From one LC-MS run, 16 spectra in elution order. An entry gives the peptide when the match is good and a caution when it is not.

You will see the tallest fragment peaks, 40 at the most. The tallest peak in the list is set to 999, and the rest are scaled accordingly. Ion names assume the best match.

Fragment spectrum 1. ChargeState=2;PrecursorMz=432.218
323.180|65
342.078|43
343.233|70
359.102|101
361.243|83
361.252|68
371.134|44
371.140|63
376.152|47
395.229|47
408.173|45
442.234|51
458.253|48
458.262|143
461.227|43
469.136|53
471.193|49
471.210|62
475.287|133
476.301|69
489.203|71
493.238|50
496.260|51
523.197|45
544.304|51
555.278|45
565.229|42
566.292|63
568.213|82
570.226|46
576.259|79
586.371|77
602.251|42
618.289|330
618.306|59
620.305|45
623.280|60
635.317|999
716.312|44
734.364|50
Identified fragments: 635.317 (y5) | 618.289 (y5-NH3) | 458.262 (y4-NH3) | 475.287 (y4) | 361.243 (y3) | 343.233 (y3-H2O) | 371.140 (b3-H2O)
Call: EVC[+57.0215]NTIK (likely, 65%)

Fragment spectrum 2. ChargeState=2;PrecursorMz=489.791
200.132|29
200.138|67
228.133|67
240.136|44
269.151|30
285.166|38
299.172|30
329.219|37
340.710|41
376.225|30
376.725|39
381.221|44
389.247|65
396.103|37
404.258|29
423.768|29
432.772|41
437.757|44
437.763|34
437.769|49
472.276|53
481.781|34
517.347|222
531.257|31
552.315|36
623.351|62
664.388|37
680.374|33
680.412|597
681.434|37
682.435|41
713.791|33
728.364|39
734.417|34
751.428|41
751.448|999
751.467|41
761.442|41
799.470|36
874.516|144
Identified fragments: 751.448 (y6) | 680.412 (y5) | 517.347 (y4) | 228.133 (b2) | 200.138 (a2) | 340.710 (y5(2+)) | 432.772 (y7(2+)) | 734.417 (y6-NH3) | 376.225 (y6(2+)) | 299.172 (b3) | 404.258 (y3) | 423.768 (y7-H2O(2+))
Call: NIAYITRK (very likely, 85%)
Modified residues: none | Chemical formula: C44H75N13O12 | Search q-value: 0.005 | Order not fixed by the main ion series: T6-K8

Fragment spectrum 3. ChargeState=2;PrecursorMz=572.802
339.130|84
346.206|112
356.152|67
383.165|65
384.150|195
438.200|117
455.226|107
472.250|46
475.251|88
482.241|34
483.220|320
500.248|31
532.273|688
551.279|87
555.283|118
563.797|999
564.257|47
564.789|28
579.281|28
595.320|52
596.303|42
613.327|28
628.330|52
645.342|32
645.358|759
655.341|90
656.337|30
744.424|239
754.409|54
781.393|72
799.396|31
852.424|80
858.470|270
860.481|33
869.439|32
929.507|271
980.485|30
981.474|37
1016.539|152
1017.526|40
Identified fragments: none
Call: no confident match

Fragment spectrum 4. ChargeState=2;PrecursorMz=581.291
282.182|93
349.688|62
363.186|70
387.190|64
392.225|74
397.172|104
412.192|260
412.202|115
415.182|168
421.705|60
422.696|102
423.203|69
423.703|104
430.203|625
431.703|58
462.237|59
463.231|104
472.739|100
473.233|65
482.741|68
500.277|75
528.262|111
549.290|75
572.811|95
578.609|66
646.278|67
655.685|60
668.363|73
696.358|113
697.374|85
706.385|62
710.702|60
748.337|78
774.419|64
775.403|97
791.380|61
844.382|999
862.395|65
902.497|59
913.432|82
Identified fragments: none
Call: unassigned

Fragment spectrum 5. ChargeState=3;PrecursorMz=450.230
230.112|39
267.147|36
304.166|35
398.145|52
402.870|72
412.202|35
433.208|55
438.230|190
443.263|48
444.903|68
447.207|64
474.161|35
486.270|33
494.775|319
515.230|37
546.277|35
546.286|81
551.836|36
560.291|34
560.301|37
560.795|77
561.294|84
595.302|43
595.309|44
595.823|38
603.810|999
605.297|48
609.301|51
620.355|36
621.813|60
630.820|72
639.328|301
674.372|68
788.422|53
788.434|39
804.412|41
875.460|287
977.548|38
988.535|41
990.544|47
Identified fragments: none
Call: not identified

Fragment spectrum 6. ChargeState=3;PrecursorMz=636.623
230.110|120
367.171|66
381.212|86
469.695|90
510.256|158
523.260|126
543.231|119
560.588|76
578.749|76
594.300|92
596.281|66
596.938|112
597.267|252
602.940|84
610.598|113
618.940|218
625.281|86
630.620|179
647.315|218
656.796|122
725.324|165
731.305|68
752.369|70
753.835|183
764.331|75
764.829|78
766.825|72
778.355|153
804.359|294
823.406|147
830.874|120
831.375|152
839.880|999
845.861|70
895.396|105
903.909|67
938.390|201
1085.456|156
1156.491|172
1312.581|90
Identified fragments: 839.880 (y15(2+)) | 804.359 (y14(2+)) | 647.315 (y5) | 938.390 (y7) | 753.835 (y13(2+)) | 630.620 (precursor-H2O(3+)) | 1156.491 (y9) | 725.324 (y12(2+)) | 510.256 (y4) | 1085.456 (y8) | 778.355 (y6) | 831.375 (y15-H2O(2+) isotope) | 823.406 (b9) | 656.796 (y11(2+)) | 230.110 (b2) | 830.874 (y15-H2O(2+)) | 543.231 (y8(2+)) | 895.396 (y16-NH3(2+)) | 469.695 (y7(2+)) | 1312.581 (y11) | 381.212 (y3) | 602.940 (y16(3+)) | 764.829 (b14(2+) isotope) | 578.749 (y9(2+)) | 764.331 (b14(2+)) | 752.369 (b8) | 845.861 (b15(2+)) | 903.909 (y16(2+)) | 367.171 (int ATGH) | 596.281 (b6)
Call: TQATGHGVAFC[+57.0215]MHEYAK (near certain, 99%)
Modified residues: carbamidomethylation on C11 | Chemical formula: C82H122N24O25S2 | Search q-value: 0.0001 | Order not fixed by the main ion series: G7-V8, A16-K17

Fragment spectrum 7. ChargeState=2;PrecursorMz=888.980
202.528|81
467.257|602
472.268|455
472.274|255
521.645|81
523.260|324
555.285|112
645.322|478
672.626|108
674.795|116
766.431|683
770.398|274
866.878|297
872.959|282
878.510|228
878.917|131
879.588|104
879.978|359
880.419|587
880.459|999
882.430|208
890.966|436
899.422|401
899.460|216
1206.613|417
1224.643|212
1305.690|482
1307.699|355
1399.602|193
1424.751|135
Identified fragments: none
Call: unassigned

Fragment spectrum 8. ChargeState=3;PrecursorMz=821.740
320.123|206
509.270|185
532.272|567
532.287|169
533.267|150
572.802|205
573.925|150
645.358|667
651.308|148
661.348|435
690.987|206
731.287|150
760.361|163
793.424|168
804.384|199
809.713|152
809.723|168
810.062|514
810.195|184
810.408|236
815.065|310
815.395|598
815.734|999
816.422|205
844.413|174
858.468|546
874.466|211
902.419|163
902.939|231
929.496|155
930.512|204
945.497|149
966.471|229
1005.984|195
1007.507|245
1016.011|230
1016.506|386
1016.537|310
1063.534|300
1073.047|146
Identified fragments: none
Call: unknown

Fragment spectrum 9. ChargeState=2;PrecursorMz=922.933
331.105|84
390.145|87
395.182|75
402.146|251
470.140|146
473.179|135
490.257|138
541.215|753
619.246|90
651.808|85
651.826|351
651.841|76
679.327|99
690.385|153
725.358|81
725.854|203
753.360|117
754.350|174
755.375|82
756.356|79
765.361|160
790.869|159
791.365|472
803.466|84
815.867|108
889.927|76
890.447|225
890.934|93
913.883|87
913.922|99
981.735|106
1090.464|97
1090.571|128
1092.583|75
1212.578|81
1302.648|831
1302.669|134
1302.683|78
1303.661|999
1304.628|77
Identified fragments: none
Call: no reliable match

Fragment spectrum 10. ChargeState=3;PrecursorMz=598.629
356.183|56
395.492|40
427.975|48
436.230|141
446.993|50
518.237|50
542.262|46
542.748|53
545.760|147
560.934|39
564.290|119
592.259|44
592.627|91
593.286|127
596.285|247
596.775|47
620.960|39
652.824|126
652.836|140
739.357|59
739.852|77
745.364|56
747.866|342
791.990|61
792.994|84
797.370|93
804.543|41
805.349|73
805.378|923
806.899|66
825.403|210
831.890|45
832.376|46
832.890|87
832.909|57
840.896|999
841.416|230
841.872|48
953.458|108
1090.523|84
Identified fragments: none
Call: not identified

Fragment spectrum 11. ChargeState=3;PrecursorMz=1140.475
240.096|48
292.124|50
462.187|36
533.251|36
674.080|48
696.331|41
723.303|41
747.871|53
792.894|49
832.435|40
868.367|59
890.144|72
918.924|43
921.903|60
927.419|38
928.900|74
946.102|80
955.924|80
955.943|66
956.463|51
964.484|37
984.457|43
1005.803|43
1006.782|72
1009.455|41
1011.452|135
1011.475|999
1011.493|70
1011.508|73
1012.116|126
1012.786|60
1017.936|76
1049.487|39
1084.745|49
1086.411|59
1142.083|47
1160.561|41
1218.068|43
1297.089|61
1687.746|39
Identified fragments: none
Call: no reliable match

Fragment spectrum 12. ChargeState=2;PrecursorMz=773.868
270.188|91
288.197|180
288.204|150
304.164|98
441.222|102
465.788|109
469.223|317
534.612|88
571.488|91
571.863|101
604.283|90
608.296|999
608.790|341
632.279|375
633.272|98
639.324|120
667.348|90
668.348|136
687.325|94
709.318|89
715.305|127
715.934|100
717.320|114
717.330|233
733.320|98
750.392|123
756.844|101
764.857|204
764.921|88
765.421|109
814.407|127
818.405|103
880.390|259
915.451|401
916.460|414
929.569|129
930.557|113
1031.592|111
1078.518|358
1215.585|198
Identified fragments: none
Call: not identified

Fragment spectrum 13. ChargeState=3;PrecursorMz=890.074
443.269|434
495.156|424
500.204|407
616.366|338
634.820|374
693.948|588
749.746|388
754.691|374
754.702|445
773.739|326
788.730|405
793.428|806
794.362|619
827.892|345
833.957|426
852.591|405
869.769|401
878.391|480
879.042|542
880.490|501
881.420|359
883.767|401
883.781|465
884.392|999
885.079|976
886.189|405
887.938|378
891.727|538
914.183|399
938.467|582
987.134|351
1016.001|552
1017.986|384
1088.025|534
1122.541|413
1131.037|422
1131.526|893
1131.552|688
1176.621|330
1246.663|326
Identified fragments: none
Call: no peptide assigned

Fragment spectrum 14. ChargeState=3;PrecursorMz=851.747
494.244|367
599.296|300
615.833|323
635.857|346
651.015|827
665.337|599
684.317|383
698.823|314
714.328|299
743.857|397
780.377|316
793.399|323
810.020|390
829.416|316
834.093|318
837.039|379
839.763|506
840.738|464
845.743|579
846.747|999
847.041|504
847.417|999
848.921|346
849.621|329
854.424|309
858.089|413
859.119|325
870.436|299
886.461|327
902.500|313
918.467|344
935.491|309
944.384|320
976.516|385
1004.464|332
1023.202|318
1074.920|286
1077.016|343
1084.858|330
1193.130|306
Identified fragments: none
Call: not identified

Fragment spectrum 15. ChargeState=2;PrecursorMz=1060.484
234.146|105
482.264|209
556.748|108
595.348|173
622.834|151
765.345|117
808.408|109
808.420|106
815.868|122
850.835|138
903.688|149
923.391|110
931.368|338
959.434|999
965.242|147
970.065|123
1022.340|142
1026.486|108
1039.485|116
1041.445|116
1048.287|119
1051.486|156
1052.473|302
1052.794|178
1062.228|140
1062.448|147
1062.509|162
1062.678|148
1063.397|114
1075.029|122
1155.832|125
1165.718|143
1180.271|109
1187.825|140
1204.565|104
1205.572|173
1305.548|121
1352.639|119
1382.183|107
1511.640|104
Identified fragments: none
Call: no reliable match

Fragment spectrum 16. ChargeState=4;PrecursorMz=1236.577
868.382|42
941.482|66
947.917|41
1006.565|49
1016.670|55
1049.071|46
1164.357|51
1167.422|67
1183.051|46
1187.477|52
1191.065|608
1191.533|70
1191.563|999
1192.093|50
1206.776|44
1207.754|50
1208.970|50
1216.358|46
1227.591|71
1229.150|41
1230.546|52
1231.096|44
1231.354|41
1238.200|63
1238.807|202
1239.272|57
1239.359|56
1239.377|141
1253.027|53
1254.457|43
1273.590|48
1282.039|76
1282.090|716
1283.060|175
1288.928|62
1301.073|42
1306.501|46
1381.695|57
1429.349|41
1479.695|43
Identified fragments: none
Call: unidentified

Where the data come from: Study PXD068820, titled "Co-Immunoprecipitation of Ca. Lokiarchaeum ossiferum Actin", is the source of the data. Sample source (organism): Candidatus Lokiarchaeum ossiferum. Conditions of this sample: material: formaldehyde-crosslinked cell lysate; treatment: anti-Lokiactin antibody pull-down; extract: immunoprecipitation, on-bead digest. Protein cleavage by trypsin. Mass spectrometer: timsTOF HT.